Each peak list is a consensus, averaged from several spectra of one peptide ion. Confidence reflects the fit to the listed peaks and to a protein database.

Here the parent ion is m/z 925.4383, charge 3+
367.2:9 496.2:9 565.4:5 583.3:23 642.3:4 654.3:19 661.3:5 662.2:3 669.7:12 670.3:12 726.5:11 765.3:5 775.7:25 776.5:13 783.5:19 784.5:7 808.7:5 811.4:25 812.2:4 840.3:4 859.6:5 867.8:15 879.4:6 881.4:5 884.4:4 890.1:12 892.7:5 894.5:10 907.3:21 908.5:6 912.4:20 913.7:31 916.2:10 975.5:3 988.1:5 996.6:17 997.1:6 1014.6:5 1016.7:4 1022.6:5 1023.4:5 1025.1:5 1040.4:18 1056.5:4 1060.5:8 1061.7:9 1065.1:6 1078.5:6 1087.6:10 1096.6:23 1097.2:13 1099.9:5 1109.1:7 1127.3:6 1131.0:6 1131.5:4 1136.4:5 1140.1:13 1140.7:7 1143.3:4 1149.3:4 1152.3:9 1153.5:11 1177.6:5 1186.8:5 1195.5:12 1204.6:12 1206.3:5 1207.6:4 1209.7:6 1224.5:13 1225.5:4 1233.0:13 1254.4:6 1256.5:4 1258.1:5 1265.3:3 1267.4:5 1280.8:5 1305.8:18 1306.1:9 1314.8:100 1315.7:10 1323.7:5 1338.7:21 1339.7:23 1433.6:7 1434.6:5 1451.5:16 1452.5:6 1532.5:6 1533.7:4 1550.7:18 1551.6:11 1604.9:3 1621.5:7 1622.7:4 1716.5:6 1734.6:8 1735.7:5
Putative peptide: TLAANSSYDTQDAIVALQEEASEGYK (near certain, 99%)
Modifications: none
Elemental formula: C118H184N30O47
Calculated mass: 2773.2930 Da
Assigned peaks:
367.2	y3
496.2	y4
583.3	y5
654.3	y6
912.4	y8
1040.4	y9
1153.5	y10
1224.5	y11
1323.7	y12
1109.1	y20++
1209.7	y22++
1280.8	y24++
1338.7	b13
669.7	b13++
726.5	b14++
1550.7	b15
775.7	b15++
811.4	b16++
996.6	b19++
1096.6	b21++
1140.1	b22++
1204.6	b23++
1233.0	b24++
1314.8	b25++
765.3	y7-H2O
1023.4	y9-NH3
1207.6	y11-NH3
1433.6	b14-H2O
1087.6	b21-H2O++
1131.0	b22-H2O++
1195.5	b23-H2O++
1305.8	b25-H2O++
1225.5	y11 13C
1551.6	b15 13C

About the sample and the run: The sample was prepared from Schizosaccharomyces pombe. Ion dissociation was performed by CID. Low-resolution MS/MS; allow 0.5 m/z on fragment masses.